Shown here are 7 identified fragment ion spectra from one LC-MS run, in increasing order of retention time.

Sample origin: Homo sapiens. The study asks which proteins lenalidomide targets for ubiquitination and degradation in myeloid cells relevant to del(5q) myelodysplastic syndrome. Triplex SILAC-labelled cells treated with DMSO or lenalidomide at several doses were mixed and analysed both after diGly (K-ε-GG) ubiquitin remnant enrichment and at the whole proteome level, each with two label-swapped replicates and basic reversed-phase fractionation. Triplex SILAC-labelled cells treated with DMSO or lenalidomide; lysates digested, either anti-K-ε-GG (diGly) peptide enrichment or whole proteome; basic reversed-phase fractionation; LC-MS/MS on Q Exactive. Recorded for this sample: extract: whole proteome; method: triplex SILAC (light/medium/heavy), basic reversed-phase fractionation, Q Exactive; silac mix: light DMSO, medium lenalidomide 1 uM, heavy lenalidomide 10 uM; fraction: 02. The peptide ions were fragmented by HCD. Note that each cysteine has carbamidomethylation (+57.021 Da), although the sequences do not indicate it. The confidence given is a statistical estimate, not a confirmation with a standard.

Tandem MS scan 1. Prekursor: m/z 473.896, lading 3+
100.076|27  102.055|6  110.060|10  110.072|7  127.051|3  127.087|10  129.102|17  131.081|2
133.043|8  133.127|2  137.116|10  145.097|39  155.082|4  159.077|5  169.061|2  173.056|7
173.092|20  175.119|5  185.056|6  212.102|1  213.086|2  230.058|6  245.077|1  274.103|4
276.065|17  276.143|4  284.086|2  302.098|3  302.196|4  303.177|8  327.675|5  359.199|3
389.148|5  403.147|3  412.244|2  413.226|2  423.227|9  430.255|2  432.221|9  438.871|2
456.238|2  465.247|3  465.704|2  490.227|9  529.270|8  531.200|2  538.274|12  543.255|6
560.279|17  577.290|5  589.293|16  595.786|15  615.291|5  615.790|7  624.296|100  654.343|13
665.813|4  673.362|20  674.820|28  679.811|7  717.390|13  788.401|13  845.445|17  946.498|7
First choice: ATGDETGAKVERAD
Estimated confidence: 99%
Close rivals: none
Molecular formula: C56H94N18O25 | Matched intensity: 57% | Source protein: Small ribosomal subunit protein eS1 (RPS3A, P61247)
Ion assignments: 624.296 [y12++]; 145.097 [a2+]; 674.820 [y13++]; 173.092 [b2+]; 845.445 [y8+]; 589.293 [y5+]; 595.786 [y11++]; 717.390 [y6+]; 538.274 [y10++]; 423.227 [y8++]; 490.227 [y4+]; 529.270 [y10-H2O++]; 946.498 [y9+]; 615.790 [y12-NH3++]; 173.056 [GD internal]; 102.055 [imm. E]; 615.291 [y12-H2O++]; 159.077 [TG internal]; 665.813 [y13-H2O++]; 274.103 [TGD internal]; 155.082 [b2-H2O+]; 359.199 [y6++]; 302.098 [GDE internal]; 403.147 [TGDE internal]; 131.081 [TG-CO internal]; 284.086 [GDE-H2O internal]; 245.077 [DE internal]; 212.102 [b3-H2O+]

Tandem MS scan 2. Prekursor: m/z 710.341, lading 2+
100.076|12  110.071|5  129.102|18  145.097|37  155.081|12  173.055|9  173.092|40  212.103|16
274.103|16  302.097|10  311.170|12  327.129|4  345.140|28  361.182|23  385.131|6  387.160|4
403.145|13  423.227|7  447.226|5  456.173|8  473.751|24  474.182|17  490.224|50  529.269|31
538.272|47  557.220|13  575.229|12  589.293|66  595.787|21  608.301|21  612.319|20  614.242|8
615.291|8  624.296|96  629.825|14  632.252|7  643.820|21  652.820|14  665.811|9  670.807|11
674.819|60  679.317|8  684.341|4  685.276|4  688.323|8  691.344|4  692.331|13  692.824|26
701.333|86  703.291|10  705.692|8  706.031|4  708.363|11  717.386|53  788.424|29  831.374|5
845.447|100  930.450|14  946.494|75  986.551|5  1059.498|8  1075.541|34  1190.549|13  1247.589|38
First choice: ATGDETGAKVERAD
Estimated confidence: 99%
Close rivals: none
Molecular formula: C56H94N18O25 | Matched intensity: 84% | Source protein: Small ribosomal subunit protein eS1 (RPS3A, P61247)
Ion assignments: 845.447 [y8+]; 624.296 [y12++]; 701.333 [parent-H2O++]; 946.494 [y9+]; 589.293 [y5+]; 674.819 [y13++]; 717.386 [y6+]; 490.224 [y4+]; 538.272 [y10++]; 173.092 [b2+]; 1247.589 [y12+]; 145.097 [a2+]; 1075.541 [y10+]; 529.269 [y10-H2O++]; 788.424 [y7+]; 345.140 [b4+]; 473.751 [y9++]; 361.182 [y3+]; 608.301 [b12++]; 643.820 [b13++]; 595.787 [y11++]; 474.182 [b5+]; 212.103 [b3-H2O+]; 274.103 [TGD internal]; 930.450 [b10+]; 557.220 [b6-H2O+]; 403.145 [TGDE internal]; 155.081 [b2-H2O+]; 575.229 [b6+]; 703.291 [b8+]; 302.097 [GDE internal]; 173.055 [GD internal]; 665.811 [y13-H2O++]; 456.173 [b5-H2O+]; 1059.498 [b11+]; 615.291 [y12-H2O++]; 614.242 [b7-H2O+]; 632.252 [b7+]; 423.227 [y8++]; 685.276 [b8-H2O+]; 327.129 [b4-H2O+]

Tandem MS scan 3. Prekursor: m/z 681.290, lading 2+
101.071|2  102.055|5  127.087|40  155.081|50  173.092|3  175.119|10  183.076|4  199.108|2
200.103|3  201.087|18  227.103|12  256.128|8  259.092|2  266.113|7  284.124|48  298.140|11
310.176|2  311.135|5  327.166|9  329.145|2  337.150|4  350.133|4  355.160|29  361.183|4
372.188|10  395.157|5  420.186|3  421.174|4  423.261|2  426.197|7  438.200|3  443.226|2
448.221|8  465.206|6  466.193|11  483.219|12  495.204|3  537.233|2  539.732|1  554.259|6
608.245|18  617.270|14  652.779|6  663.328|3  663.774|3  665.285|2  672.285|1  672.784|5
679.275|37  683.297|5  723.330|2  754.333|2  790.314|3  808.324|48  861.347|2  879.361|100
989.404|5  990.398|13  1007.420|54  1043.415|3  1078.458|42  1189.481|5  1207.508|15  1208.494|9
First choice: GPEAQAEACSGER
Estimated confidence: 99%
Close rivals: none
Molecular formula: C52H84N18O23S | Matched intensity: 84% | Source protein: H/ACA ribonucleoprotein complex subunit 2 (NHP2, Q9NX24)
Ion assignments: 879.361 [y8+]; 1007.420 [y9+]; 155.081 [b2+]; 808.324 [y7+]; 284.124 [b3+]; 1078.458 [y10+]; 127.087 [a2+]; 355.160 [b4+]; 201.087 [EA internal]; 608.245 [y5+]; 1207.508 [y11+]; 990.398 [y9-NH3+]; 227.103 [PE internal]; 483.219 [b5+]; 298.140 [PEA internal]; 466.193 [b5-NH3+]; 175.119 [y1+]; 327.166 [a4+]; 256.128 [a3+]; 426.197 [PEAQ internal]; 266.113 [b3-H2O+]; 554.259 [b6+]; 652.779 [y12++]; 465.206 [b5-H2O+]; 311.135 [EAQ-H2O internal]; 683.297 [b7+]; 989.404 [y9-H2O+]; 102.055 [imm. E]; 1189.481 [y11-H2O+]; 337.150 [b4-H2O+]; 361.183 [y3+]; 183.076 [EA-H2O internal]; 495.204 [y9-H2O++]; 790.314 [y7-H2O+]; 173.092 [EA-CO internal]; 200.103 [AQ internal]; 199.108 [PE-CO internal]; 861.347 [y8-H2O+]; 101.071 [imm. Q]; 329.145 [EAQ internal]; 537.233 [b6-NH3+]; 754.333 [b8+]; 665.285 [b7-H2O+]; 539.732 [y10++]; 672.285 [parent-H2O++]

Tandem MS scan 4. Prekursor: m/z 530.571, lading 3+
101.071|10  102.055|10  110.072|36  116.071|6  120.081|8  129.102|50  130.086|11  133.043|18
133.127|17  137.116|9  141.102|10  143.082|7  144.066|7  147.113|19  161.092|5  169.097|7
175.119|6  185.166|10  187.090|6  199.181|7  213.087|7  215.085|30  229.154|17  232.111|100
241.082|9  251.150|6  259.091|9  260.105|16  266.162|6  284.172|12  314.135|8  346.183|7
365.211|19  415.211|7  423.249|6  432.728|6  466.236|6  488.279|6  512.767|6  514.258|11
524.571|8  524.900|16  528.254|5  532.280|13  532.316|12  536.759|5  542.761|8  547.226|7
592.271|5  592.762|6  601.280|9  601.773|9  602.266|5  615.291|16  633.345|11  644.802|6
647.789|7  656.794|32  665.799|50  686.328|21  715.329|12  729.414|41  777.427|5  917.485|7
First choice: CVEEEEKAAEMHK
Estimated confidence: 99%
Close rivals: none
Molecular formula: C64H104N18O25S2 | Matched intensity: 54% | Source protein: General transcription factor II-I (GTF2I, P78347)
Ion assignments: 232.111 [a2+]; 129.102 [y1-H2O+]; 665.799 [y11++]; 110.072 [imm. H]; 656.794 [y11-H2O++]; 686.328 [y6+]; 147.113 [y1+]; 133.043 [a1+]; 260.105 [b2+]; 615.291 [y5+]; 715.329 [y12++]; 284.172 [y2+]; 130.086 [y1-NH3+]; 102.055 [imm. E]; 259.091 [EE internal]; 241.082 [EE-H2O internal]; 601.280 [y10++]; 524.571 [parent-H2O+++]; 143.082 [AA internal]; 415.211 [y3+]; 266.162 [y2-H2O+]; 592.762 [y10-NH3++]; 536.759 [y9++]; 592.271 [y10-H2O++]

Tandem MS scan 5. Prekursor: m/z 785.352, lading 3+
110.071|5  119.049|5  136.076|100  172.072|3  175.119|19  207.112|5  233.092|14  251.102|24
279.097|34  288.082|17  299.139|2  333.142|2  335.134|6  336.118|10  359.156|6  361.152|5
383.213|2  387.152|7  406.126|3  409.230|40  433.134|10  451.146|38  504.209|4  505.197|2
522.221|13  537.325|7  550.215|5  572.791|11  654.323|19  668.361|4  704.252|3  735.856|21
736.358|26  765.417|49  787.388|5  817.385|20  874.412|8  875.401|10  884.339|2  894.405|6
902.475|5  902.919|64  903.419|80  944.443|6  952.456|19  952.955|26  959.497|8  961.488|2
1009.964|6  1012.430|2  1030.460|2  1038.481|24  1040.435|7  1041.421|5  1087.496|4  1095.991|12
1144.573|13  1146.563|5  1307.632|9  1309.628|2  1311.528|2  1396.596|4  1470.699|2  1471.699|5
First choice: YDGDVGNYYYGQGHPMKPHR
Estimated confidence: 99%
Close rivals: none
Molecular formula: C105H144N30O31S | Matched intensity: 87% | Source protein: Histone deacetylase 1 (HDAC1, Q13547)
Ion assignments: 136.076 [imm. Y]; 903.419 [y15++ M+1]; 902.919 [y15++]; 765.417 [y6+]; 409.230 [y3+]; 451.146 [b4+]; 279.097 [b2+]; 736.358 [y12++ M+1]; 952.955 [y16++ M+1]; 251.102 [a2+]; 1038.481 [y18++]; 735.856 [y12++]; 817.385 [y13++]; 175.119 [y1+]; 654.323 [y11++]; 952.456 [y16++]; 288.082 [DGD internal]; 1144.573 [y10+]; 522.221 [a5+]; 1095.991 [y19++]; 572.791 [y10++]; 336.118 [b3+]; 433.134 [b4-H2O+]; 1307.632 [y11+]; 874.412 [y14++]; 959.497 [y8+]; 387.152 [DGDV internal]; 537.325 [y4+]; 894.405 [y15-NH3++]; 1009.964 [y17++]; 335.134 [GNY internal]; 550.215 [b5+]; 110.071 [imm. H]; 902.475 [y7+]; 668.361 [y5+]; 172.072 [GN internal]; 704.252 [b7-NH3+]; 383.213 [y6++]; 1470.699 [y12+]; 884.339 [b8+]

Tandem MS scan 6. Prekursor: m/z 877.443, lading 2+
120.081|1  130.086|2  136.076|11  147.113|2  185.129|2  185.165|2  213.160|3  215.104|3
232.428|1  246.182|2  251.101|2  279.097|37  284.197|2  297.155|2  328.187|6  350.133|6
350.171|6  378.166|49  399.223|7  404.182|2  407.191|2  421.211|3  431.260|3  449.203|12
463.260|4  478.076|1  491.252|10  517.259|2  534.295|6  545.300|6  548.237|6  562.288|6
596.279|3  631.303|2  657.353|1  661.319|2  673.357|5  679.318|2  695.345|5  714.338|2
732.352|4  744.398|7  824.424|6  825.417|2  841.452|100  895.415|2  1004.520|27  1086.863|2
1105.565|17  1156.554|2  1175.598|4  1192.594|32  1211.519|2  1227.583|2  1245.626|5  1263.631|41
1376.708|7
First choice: YDVIASTYPAQNGQVK
Estimated confidence: 99%
Close rivals: none
Molecular formula: C78H120N20O26 | Matched intensity: 89% | Source protein: Receptor-type tyrosine-protein phosphatase C (PTPRC, P08575)
Ion assignments: 841.452 [y8+]; 378.166 [b3+]; 1263.631 [y12+]; 279.097 [b2+]; 1192.594 [y11+]; 1004.520 [y9+]; 1105.565 [y10+]; 449.203 [STYP internal]; 136.076 [imm. Y]; 491.252 [b4+]; 399.223 [DVIA internal]; 1376.708 [y13+]; 744.398 [y7+]; 350.171 [a3+]; 545.300 [y5+]; 328.187 [DVI internal]; 824.424 [y8-NH3+]; 534.295 [a5+]; 562.288 [b5+]; 1245.626 [y12-H2O+]; 673.357 [y6+]; 732.352 [b7-H2O+]; 213.160 [VI internal]; 596.279 [PAQNGQ internal]; 215.104 [DV internal]; 431.260 [y4+]; 185.165 [VI-CO internal]; 895.415 [b8-H2O+]; 246.182 [y2+]; 251.101 [a2+]; 185.129 [IA internal]; 297.155 [PAQ internal]; 147.113 [y1+]; 130.086 [y1-NH3+]; 284.197 [VIA internal]; 631.303 [b6-H2O+]

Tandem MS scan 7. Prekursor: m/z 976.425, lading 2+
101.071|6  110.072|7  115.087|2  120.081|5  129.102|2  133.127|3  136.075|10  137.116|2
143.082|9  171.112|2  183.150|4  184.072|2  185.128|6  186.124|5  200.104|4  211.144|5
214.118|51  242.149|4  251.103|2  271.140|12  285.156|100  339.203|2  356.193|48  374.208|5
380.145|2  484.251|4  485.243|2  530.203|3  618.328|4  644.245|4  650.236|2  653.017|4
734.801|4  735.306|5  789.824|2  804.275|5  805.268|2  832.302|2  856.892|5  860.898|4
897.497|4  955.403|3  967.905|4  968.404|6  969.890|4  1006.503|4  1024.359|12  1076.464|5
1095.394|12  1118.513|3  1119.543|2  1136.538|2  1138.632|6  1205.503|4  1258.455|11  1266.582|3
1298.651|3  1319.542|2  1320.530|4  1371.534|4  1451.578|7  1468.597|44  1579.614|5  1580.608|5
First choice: (+43.01)-GIAAQPLYAGYCNHENM
Estimated confidence: 99%
Close rivals: none
Molecular formula: C83H122N24O27S2 | Matched intensity: 79% | Source protein: Beta-hexosaminidase subunit beta (HEXB, P07686)
Ion assignments: 285.156 [b3+]; 214.118 [b2+]; 356.193 [b4+]; 1468.597 [y12+]; 1024.359 [y8+]; 1095.394 [y9+]; 271.140 [AAQ internal]; 1258.455 [y10+]; 136.075 [imm. Y]; 143.082 [AA internal]; 1451.578 [y12-NH3+]; 110.072 [imm. H]; 968.404 [parent-NH3++ M+1]; 101.071 [imm. Q]; 185.128 [IA internal]; 211.144 [PL internal]; 186.124 [a2+]; 804.275 [y6+]; 735.306 [y12++ M+1]; 374.208 [PLY internal]; 644.245 [y5+]; 734.801 [y12++]; 484.251 [b5+]; 183.150 [PL-CO internal]; 1371.534 [y11+]; 967.905 [parent-NH3++]; 200.104 [AQ internal]; 530.203 [y4+]; 339.203 [QPL internal]; 115.087 [AA-CO internal]; 789.824 [y13-H2O++]